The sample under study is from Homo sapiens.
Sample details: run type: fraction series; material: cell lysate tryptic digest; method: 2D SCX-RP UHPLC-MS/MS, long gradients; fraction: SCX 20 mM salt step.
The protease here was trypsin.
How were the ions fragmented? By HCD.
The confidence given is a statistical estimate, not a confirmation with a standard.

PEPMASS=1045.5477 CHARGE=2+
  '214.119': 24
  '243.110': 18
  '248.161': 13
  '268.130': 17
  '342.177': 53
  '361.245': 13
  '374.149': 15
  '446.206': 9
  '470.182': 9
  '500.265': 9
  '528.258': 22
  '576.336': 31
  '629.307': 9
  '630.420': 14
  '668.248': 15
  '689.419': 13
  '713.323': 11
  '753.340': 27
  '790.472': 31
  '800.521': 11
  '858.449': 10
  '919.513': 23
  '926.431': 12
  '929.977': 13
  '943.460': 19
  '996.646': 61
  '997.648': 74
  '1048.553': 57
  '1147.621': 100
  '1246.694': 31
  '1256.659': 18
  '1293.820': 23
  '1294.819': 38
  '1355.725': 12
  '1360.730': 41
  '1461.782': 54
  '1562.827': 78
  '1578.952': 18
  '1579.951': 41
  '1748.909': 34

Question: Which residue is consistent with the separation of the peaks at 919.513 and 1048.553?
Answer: The gap amounts to 129.040; the matching residue is glutamate (E) at residue mass 129.043.

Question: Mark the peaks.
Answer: 1147.621 = y10 | 1562.827 = y14 | 1048.553 = y9 | 1461.782 = y13 | 342.177 = b3 | 1360.730 = y12 | 1748.909 = y15 | 790.472 = y7 | 576.336 = y5 | 1246.694 = y11 | 214.119 = b2 | 919.513 = y8 | 528.258 = b4 | 943.460 = b8 | 243.110 = int(NQ) | 689.419 = y6 | 361.245 = y3 | 929.977 = y16-H2O²⁺ | 248.161 = y2 | 926.431 = b8-NH3 | 713.323 = b6-NH3 | 500.265 = a4 | 629.307 = b5

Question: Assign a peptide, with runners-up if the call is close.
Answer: VNQWTTNVVEQ(deam)TLSQLTK
How sure: 0.99
Next best: none in contention

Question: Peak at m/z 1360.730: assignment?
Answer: The peak at m/z 1360.730 belongs to y12, i.e. the last 12 residues (NVVEQTLSQLTK), charge 1+.

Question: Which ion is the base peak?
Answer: The peak at m/z 1147.621 is the ion y10, which here means the last 10 residues (VEQTLSQLTK), charge 1+.

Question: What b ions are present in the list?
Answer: b2, b3, b4, b5 and b8.

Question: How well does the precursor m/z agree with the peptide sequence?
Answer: Using the theoretical m/z of 1045.5419, one obtains an error of +5.6 ppm.